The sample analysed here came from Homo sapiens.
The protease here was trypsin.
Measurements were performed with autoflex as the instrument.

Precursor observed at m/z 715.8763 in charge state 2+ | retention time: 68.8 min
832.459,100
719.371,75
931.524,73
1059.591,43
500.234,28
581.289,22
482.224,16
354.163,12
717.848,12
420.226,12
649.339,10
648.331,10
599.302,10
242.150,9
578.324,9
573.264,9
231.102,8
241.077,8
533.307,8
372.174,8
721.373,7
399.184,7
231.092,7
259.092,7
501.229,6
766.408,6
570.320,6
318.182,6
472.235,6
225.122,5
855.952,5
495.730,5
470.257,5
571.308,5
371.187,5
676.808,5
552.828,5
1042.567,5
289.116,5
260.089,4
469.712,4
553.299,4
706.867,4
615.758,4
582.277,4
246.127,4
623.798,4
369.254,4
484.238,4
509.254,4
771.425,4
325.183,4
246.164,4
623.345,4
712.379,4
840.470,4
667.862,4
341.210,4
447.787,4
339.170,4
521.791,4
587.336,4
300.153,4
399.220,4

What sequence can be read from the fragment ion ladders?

The neutral mass calculated from the precursor m/z 715.8763 and charge 2+ is 1429.738 Da.

Stepping through the y ions from the C-terminus, beginning from water plus a proton (19.018):
y? 420.226: +401.208 = a gap of unknown composition
y? 533.307: +113.081 = L/I
y? 648.331: +115.024 = D
y? 719.371: +71.040 = A
y? 832.459: +113.088 = L/I
y? 931.524: +99.065 = V
y? 1059.591: +128.067 = Q
MH+ minus the last y ion: 371.15 = a gap of unknown composition

b series, N-terminal residue first, counted from a proton (1.007):
b2 259.092: +258.085 = a mass that would fit E + E
b3 372.174: +113.082 = L/I
b4 500.234: +128.060 = Q
b5 599.302: +99.068 = V
b6 712.379: +113.077 = L/I

From these steps alone: [gap 258.085]LQVLADL[gap 401.208]. Leu and Ile weigh the same, so both are written L.

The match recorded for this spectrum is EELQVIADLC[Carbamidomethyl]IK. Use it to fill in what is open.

258.085: EE, 258.085 by calculation
401.208: C[Carbamidomethyl]IK, 401.210 by calculation
Whole peptide: calculated 1429.749 Da, measured 1429.738.

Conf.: very strong
Labelled peaks: y3 420.226, y4 533.307, y5 648.331, y6 719.371, y7 832.459, y8 931.524, y9 1059.591, b2 259.092, b3 372.174, b4 500.234, b5 599.302, b6 712.379, y9-NH3 1042.567, y9-NH3^2+ 521.791, y10-NH3^2+ 578.324, b3-H2O 354.163, b4-H2O 482.224, b5-H2O 581.289, b5-NH3 582.277, b7-NH3 766.408, a4 472.235, a5 571.308, parent-H2O^2+ 706.867, internal LQ 242.150, internal IAD 300.153, internal VIAD 399.220, internal ELQV 470.257